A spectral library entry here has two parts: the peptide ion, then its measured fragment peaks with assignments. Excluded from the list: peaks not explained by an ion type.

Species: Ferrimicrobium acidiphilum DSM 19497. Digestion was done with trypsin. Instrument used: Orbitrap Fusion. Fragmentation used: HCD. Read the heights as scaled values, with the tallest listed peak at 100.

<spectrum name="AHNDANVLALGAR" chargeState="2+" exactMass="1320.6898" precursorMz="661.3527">
<mz_array>209.103 323.146 600.389 625.837 652.841 699.455 722.323 813.495 884.532 999.563 1096.569 1113.604</mz_array>
<intensity_array>51 14 13 37 13 8 8 19 22 41 13 100</intensity_array>
<ion>"b2" "b3" "y6" "y12^2" "parent-17^2" "y7" "b7" "y8" "y9" "y10" "y11-17" "y11"</ion>
</spectrum>
Match probability: 0.99

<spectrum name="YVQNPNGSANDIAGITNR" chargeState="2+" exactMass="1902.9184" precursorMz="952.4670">
<mz_array>235.144 243.109 263.139 390.213 391.201 560.316 631.356 700.354 812.898 943.959 973.503 1044.545 1131.574 1188.593 1285.615 1302.647 1382.679 1399.691 1513.733</mz_array>
<intensity_array>22 14 8 23 29 27 26 34 15 19 23 22 10 27 11 21 15 100 26</intensity_array>
<ion>"a2" "int. QN" "b2" "y3" "b3" "y5" "y6" "y14^2" "y16-17^2" "parent-17^2" "y9" "y10" "y11" "y12" "y13-17" "y13" "y14-17" "y14" "y15"</ion>
</spectrum>
Match probability: 0.99